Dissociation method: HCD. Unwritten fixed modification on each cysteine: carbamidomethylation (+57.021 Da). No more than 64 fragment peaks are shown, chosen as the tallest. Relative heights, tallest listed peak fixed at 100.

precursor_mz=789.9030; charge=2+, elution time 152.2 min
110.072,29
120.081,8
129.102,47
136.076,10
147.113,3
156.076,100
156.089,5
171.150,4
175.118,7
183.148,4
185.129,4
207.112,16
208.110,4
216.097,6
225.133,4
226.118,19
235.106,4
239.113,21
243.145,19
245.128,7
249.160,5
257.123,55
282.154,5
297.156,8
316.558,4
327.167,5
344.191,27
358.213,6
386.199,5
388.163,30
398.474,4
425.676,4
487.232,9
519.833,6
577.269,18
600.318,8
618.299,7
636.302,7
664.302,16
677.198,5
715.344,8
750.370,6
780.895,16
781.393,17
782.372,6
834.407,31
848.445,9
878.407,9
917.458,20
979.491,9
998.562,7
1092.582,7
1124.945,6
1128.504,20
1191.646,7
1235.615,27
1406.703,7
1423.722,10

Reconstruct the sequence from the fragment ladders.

In neutral form, the 2+ precursor at m/z 789.9030 has a mass of 1577.791 Da.

y fragments, read from the C-terminus, starting with one water and one proton (19.018):
y1 156.076: +137.058 = H
y2 257.123: +101.047 = T
y3 388.163: +131.040 = M
y4 487.232: +99.069 = V
y5 600.318: +113.086 = L/I
y6 715.344: +115.026 = D
y7 878.407: +163.063 = Y
y ion 1235.615: +357.208 = an open gap
Last y ion to MH+: 343.18 = an open gap

b series, read from the N-terminus, beginning at a proton (1.007):
b2 243.145: +242.138 = tentatively E + L/I, or K + N, order unknown
b3 344.191: +101.046 = T
b ion 979.491: +635.300 = an open gap
b ion 1092.582: +113.091 = L/I
b ion 1191.646: +99.064 = V
b ion 1423.722: +232.076 = tentatively M + T, order unknown
From: last b ion; to: whole peptide (MH+ - H2O); difference: 137.07 = H

The steps fix {242.138}T{357.208}YDLVMTH, where a mass stands for residues that they leave open. Any L could be I.

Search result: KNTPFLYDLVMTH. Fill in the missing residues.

- KN: calculated 242.138, observed 242.138
- PFL: calculated 357.205, observed 357.208
The peptide's calculated mass is 1577.791 Da.

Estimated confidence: firm
Assignments:
156.08 y1+
257.12 y2+
388.16 y3+
487.23 y4+
600.32 y5+
715.34 y6+
878.41 y7+
1235.62 y10+
618.30 y10++
243.15 b2+
344.19 b3+
979.49 b8+
1092.58 b9+
1191.65 b10+
1423.72 b12+
239.11 y2-H2O+
225.13 b2-H2O+
226.12 b2-NH3+
327.17 b3-NH3+
1406.70 b12-NH3+
780.90 prec-H2O++
781.39 prec-NH3++
216.10 internal-NT
245.13 internal-PF
358.21 internal-PFL
636.30 internal-PFLYD
110.07 imm H
120.08 imm F
136.08 imm Y